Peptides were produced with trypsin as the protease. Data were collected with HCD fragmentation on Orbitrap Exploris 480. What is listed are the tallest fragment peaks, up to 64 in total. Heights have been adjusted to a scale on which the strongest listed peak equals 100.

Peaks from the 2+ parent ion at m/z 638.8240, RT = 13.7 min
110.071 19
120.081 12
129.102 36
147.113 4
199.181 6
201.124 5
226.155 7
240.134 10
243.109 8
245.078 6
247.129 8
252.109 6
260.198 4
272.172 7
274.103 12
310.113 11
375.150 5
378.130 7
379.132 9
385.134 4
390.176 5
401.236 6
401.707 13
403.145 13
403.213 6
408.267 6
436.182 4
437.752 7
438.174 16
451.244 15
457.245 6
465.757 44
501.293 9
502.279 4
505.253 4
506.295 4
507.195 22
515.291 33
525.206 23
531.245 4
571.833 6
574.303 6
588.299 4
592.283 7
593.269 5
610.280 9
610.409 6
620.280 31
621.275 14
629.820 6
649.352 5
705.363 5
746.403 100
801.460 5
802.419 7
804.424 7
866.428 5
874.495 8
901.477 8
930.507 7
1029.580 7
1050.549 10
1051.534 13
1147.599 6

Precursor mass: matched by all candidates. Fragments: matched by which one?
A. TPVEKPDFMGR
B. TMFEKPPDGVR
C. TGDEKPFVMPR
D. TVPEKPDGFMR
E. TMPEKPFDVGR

Answer: C (TGDEKPFVMPR).

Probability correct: 99%
What each peak is: 746.403 (y6), 403.145 (b4), 274.103 (b3), 120.081 (imm F), 610.280 (b6-H2O), 874.495 (y7), 272.172 (y2), 437.752 (y7++), 403.213 (y3), 629.820 (prec-H2O++), 649.352 (y5), 375.150 (a4), 502.279 (y4), 588.299 (y10++), 531.245 (b5), 385.134 (b4-H2O)